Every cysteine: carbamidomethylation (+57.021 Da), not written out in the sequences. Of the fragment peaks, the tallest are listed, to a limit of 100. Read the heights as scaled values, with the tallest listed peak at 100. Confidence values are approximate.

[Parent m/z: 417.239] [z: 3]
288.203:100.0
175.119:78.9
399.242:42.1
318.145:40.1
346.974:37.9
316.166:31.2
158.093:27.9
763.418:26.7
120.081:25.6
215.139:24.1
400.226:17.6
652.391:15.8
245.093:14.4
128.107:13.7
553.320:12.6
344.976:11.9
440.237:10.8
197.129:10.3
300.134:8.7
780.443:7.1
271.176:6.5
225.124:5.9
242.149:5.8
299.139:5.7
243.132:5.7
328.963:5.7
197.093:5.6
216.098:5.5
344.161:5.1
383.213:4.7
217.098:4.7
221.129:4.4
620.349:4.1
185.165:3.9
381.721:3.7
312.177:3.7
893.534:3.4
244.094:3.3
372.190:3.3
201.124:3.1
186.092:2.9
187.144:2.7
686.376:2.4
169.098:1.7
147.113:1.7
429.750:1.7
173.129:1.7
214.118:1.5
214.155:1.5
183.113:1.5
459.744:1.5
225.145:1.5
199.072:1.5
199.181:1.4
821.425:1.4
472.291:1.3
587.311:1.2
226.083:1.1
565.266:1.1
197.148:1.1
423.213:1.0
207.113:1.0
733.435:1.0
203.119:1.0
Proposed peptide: NELLQVIQHR
Confidence in the match: 99%
Bonds covered: 8 of 9 | Observed mass: 1248.695 Da | Residues whose order the peaks leave open: N1-E2
Fragment matches:
  158.093 y_1-NH3
  175.119 y_1
  216.098 a_2
  226.083 b_2-H2O
  244.094 b_2
  312.177 y_2
  423.213 y_3-NH3
  440.237 y_3
  553.320 y_4
  652.391 y_5
  763.418 y_6-NH3
  780.443 y_6
  893.534 y_7

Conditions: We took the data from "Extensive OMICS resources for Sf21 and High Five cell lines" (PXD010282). Species in the dataset: Spodoptera frugiperda and Trichoplusia ni. Conditions of this sample: strain: High Five; material: cells; extract: tryptic peptides, high pH reversed-phase prefractionated; method: MaxQuant Andromeda peak list, HCD FTMS. The protein sample was treated with trypsin for digestion. The software merged each recognised isotope cluster into one peak at charge 1.